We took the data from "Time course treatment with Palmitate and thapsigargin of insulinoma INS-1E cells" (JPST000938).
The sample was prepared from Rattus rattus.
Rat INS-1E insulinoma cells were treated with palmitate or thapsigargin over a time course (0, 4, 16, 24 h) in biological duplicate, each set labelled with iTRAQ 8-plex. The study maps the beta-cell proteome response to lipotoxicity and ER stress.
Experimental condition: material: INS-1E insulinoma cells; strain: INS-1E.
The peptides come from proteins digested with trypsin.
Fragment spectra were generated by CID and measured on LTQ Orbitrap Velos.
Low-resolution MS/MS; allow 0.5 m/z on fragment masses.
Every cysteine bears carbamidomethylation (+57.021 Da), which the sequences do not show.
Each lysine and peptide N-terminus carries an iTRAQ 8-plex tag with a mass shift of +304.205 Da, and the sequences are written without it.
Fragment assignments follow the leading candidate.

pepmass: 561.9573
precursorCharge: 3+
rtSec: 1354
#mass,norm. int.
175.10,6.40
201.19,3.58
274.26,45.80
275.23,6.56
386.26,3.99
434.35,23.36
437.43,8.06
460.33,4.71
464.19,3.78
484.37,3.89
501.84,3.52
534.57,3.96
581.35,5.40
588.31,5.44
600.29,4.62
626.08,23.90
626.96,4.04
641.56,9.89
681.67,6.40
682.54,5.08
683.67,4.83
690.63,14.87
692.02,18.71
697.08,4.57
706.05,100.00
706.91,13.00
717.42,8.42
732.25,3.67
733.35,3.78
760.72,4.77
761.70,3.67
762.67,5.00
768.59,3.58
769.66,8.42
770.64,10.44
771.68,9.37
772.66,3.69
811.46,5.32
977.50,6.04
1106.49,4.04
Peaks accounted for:
m/z 706.05: b9++
m/z 274.26: y2
m/z 626.08: y10++
m/z 434.35: b1
m/z 641.56: b8++
m/z 717.42: y6
m/z 437.43: y7++
m/z 175.10: y1
m/z 588.31: y5
m/z 581.35: b2
m/z 811.46: b4
m/z 460.33: y4
m/z 697.08: b9-H2O++
m/z 386.26: y3-NH3
m/z 484.37: b5++
m/z 501.84: y8++
Best candidate: EFTEREQGEVR
Confidence: 99%
Modifications: only the fixed ones | Formula: C64[13C]7H114N21[15N]O25 | Calculated mass: 1682.8531 Da | Explained intensity: 63% | Observed mass: 1682.850 Da | Stretches of unproven order: none